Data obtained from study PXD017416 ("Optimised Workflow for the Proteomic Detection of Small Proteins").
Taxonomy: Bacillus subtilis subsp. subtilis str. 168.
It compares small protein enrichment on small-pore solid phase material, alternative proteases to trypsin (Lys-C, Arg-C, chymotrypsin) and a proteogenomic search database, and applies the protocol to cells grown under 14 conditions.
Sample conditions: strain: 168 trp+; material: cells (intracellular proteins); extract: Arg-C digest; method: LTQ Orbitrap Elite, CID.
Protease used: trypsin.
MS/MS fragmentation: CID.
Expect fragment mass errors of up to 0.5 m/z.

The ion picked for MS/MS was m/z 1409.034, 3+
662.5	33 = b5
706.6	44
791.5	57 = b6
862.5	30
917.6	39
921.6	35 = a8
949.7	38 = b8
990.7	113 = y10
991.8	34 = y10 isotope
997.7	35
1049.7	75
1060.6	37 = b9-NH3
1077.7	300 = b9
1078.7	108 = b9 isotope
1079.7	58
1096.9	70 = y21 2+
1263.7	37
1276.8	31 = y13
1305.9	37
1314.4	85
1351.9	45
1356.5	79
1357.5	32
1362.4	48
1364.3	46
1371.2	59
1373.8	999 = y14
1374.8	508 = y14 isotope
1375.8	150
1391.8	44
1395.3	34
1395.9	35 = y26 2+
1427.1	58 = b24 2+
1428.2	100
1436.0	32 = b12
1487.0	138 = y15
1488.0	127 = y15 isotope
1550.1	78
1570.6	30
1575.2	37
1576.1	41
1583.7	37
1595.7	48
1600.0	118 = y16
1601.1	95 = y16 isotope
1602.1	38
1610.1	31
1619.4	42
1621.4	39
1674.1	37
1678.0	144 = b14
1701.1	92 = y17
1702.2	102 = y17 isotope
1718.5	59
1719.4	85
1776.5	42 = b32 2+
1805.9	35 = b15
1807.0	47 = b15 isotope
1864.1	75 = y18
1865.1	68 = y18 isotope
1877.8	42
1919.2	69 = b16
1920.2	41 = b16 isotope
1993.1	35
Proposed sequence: RMNIFEASQPNFLEQLDLSKYTLLPNTAGASTAEEAVR
Conf.: 0.90
Mods: none | Formula: C185H294N50O61S | Share of listed intensity explained: 68% | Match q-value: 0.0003 | Protein's organism: Bacillus subtilis | Precursor neutral mass: 4224.080 Da | Residues the ladder does not order: R1-F5, A7-S8, P10-F12, L13-E14, L18-K20, N26-A28, G29-T32, A33-R38